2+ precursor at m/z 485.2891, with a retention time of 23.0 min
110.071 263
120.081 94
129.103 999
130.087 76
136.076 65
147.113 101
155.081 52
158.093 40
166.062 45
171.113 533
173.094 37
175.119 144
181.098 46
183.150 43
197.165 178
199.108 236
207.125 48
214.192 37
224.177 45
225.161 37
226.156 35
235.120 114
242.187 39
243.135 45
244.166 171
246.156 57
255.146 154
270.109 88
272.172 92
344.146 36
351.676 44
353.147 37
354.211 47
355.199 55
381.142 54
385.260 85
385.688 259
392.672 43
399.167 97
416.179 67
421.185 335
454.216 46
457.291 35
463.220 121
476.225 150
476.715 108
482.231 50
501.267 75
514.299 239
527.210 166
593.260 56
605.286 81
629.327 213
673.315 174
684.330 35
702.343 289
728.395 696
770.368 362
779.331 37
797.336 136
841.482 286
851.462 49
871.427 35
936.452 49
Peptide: KIVDEIPR (99%)
Mods: none | Theoretical neutral mass: 968.5655 Da | Precursor error: -1.9 ppm | Matched intensity: 25% | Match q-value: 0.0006 | Observed mass: 968.564 Da | Residues whose order the peaks leave open: none
What each peak is:
y1-NH3 158.093
y1 175.119
a2 214.192
b2-H2O 224.177
b2-NH3 225.161
b2 242.187
y2-NH3 255.146
y2 272.172
internal VDE 344.146
y3 385.260
y4 514.299
y5 629.327
y6 728.395
y7 841.482

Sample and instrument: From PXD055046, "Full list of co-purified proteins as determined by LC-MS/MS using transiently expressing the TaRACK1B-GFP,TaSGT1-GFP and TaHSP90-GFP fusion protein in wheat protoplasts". Organism(s): Triticum aestivum. Experimental condition: material: protoplasts; genotype: transient expression of TaSGT1-GFP; treatment: bait TaSGT1-GFP; time: 16 h after transfection; extract: immunoprecipitation eluate. The digestion used trypsin. Acquired with HCD fragmentation.